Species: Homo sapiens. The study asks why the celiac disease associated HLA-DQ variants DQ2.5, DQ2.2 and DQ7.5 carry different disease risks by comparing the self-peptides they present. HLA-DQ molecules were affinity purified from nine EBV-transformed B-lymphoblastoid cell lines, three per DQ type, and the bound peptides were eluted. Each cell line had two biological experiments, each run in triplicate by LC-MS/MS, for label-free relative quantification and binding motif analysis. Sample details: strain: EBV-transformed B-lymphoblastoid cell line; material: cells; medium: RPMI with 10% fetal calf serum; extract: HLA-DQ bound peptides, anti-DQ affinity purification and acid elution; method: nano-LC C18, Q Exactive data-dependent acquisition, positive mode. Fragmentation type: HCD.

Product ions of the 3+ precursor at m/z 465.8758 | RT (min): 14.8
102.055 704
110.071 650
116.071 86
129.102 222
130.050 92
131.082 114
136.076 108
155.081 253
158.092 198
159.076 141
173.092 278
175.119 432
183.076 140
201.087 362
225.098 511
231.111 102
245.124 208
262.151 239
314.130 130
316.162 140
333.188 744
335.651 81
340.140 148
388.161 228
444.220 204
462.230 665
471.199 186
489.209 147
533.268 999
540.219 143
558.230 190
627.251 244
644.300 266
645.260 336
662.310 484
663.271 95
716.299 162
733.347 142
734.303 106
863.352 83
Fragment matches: y_1 = 175.119 | y_2 = 262.151 | y_3 = 333.188 | y_4 = 462.230 | y_5 = 533.268 | y_6 = 662.310 | y_7 = 733.347 | b_2 = 225.098 | b_3 = 388.161 | b_4 = 489.209 | b_6 = 663.271 | b_7 = 734.303 | b_8 = 863.352 | y_1-NH3 = 158.092 | y_2-NH3 = 245.124 | y_3-NH3 = 316.162 | y_4-H2O = 444.220 | y_6-H2O = 644.300 | b_4-H2O = 471.199 | b_5-H2O = 558.230 | b_6-H2O = 645.260 | b_7-H2O = 716.299 | int. SA-CO = 131.082 | int. SA = 159.076 | int. AE-CO = 173.092 | int. AE-H2O = 183.076 | int. AE = 201.087 | immonium E = 102.055 | immonium H = 110.071 | immonium Y = 136.076
Candidates, best first:
1. HSYTSSAEAEASR: very strong
Modifications: none
Elemental formula: C56H86N18O24
Calculated monoisotopic mass: 1394.6062 Da
Protein: Apolipoprotein L3 (APOL3, O95236)
Location: 242-254
Protein's organism: Homo sapiens
Observed mass: 1394.606 Da